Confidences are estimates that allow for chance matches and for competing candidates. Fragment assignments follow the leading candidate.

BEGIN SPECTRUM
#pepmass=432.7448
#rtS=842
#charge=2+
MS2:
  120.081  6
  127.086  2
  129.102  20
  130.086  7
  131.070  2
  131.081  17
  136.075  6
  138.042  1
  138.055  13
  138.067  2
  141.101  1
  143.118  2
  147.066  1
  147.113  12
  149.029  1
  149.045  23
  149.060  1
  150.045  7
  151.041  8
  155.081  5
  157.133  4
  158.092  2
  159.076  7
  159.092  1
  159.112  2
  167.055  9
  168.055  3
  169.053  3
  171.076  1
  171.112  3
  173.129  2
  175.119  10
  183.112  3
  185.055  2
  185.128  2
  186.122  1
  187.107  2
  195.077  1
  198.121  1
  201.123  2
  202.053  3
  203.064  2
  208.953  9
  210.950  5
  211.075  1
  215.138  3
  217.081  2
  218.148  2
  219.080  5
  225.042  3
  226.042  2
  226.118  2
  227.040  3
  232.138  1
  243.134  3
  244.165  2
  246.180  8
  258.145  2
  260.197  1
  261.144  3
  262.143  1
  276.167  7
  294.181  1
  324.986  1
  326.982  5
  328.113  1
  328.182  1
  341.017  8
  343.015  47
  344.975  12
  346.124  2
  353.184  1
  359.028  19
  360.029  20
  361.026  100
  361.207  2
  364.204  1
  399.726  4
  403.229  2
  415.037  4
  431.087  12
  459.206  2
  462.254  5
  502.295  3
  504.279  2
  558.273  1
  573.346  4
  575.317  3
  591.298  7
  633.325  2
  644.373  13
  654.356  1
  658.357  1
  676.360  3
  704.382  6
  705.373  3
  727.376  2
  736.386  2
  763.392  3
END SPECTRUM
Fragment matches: 147.113 -> y1 +K; 262.143 -> y2 +D; 361.207 -> y3 +V; 736.386 -> y6 +FDI; 276.167 -> b2 +KF; 504.279 -> b4 +DI; 129.102 -> y1-H2O; 130.086 -> y1-NH3; 120.081 -> immonium F
Best match: KFDIVDK
P(correct): 90%
Modifications: none | Elemental formula: C40H65N9O12 | Theoretical neutral mass: 863.4753 Da | Matched intensity: 10% | Cleavages seen: 5 of 6 | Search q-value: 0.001

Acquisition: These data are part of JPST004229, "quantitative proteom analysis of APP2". Species: Arabidopsis thaliana. Protein cleavage by trypsin. The instrument was Orbitrap Exploris 480, and the fragmentation method was HCD.